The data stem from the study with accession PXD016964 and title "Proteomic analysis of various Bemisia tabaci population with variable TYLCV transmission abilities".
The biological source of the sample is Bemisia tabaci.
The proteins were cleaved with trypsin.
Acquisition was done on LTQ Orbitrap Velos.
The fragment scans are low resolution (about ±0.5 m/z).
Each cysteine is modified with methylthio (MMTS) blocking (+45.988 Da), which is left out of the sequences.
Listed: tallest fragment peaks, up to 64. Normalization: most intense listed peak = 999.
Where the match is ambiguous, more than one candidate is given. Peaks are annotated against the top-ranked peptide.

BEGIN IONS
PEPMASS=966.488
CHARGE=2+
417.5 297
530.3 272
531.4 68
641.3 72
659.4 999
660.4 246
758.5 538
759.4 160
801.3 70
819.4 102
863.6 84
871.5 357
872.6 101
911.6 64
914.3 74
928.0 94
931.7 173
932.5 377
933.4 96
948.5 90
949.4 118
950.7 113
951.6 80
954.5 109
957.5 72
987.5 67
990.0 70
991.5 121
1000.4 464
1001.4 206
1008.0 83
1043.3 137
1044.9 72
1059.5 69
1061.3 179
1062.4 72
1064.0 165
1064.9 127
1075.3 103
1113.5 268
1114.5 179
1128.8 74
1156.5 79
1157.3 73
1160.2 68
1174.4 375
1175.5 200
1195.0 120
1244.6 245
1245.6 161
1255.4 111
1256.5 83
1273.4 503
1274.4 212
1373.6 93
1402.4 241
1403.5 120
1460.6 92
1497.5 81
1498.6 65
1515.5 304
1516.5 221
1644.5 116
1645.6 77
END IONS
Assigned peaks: 530.3 [y4]; 659.4 [y5 +E]; 758.5 [y6 +V]; 871.5 [y7 +L]; 1000.4 [y8 +E]; 1113.5 [y9 +L]; 1244.6 [y10 +M]; 1373.6 [y11 +E]; 1460.6 [y12 +S]; 819.4 [b8]; 932.5 [b9 +L]; 1061.3 [b10 +E]; 1174.4 [b11 +L]; 1273.4 [b12 +V]; 1402.4 [b13 +E]; 1515.5 [b14 +I]; 1644.5 [b15 +E]; 641.3 [y5-H2O]; 801.3 [b8-H2O]; 914.3 [b9-H2O]; 1043.3 [b10-H2O]; 1156.5 [b11-H2O]; 1255.4 [b12-H2O]; 1497.5 [b14-H2O]; 957.5 [precursor-H2O^2+]; 531.4 [y4 isotope]; 660.4 [y5 isotope]; 759.4 [y6 isotope]; 872.6 [y7 isotope]; 933.4 [b9 isotope]; 1001.4 [y8 isotope]; 1062.4 [b10 isotope]; 1114.5 [y9 isotope]; 1175.5 [b11 isotope]; 1245.6 [y10 isotope]; 1256.5 [b12-H2O isotope]; 1274.4 [b12 isotope]; 1403.5 [b13 isotope]; 1498.6 [b14-H2O isotope]; 1516.5 [b14 isotope]; 1645.6 [b15 isotope]
Peptide call: VDAADSEMLELVEIEIR
Est. probability: 0.99
Modified residues: none
Formula: C82H138N20O31S
Monoisotopic mass: 1930.9558 Da
Bond coverage: 11 of 16
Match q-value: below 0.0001
Source protein: Elongation factor Tu (BEMITA_LOCUS9145, A0A9P0F3I3)
Location: 190-206
Species: Bemisia tabaci
Precursor neutral mass: 1930.961 Da
Order not fixed by the main ion series: V1-D5, I16-R17